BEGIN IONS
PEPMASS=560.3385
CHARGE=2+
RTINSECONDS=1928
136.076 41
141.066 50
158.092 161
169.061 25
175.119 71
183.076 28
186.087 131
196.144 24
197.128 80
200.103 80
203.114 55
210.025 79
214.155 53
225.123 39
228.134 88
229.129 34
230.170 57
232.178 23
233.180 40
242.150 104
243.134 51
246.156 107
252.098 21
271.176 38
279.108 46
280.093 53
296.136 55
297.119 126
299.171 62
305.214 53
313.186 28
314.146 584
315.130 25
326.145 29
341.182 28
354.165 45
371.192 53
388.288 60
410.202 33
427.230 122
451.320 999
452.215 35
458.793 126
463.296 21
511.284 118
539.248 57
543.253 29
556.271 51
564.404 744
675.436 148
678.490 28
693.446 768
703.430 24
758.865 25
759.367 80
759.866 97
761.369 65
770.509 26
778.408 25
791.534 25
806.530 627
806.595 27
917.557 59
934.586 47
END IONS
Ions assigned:
y1: 451.320
y2: 564.404
y3: 693.446
y4: 806.530
y5: 934.586
b2: 186.087
b3: 314.146
b4: 427.230
b5: 556.271
y3-H2O: 675.436
y5-NH3: 917.557
y5-H2O^2+: 458.793
b2-NH3: 169.061
b3-H2O: 296.136
b3-NH3: 297.119
b4-NH3: 410.202
b5-NH3: 539.248
a2: 158.092
int AQ: 200.103
int QL-CO: 214.155
int LE-H2O: 225.123
int QL: 242.150
int LE: 243.134
int AQL: 313.186
int QLE: 371.192
cleaved tag: 305.214
Top candidate: NAQLELK(+304.21), 98%
Mods: a TMTpro tag on K7; Molecular formula: C43[13C]7H87N11[15N]2O15; Calculated monoisotopic mass: 1118.6620 Da; Source protein: DnaJ homolog subfamily C member 7 (Dnajc7, Q9QYI3); Location: 369-375; Species: Mus musculus; Observed mass: 1118.662 Da

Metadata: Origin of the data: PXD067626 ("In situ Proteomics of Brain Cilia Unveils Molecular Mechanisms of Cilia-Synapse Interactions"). This one is from Mus musculus. Streptavidin bead enrichment of biotinylated proteins, on-bead trypsin digestion, TMTpro labelling, pooling, high-pH reversed-phase fractionation (6 or 12 fractions); nanoLC on Accucore C18 with FAIMS on Orbitrap Exploris 480 or Ascend, HCD MS2. Peptides were generated by digestion with trypsin. Note that fragmentation was by HCD.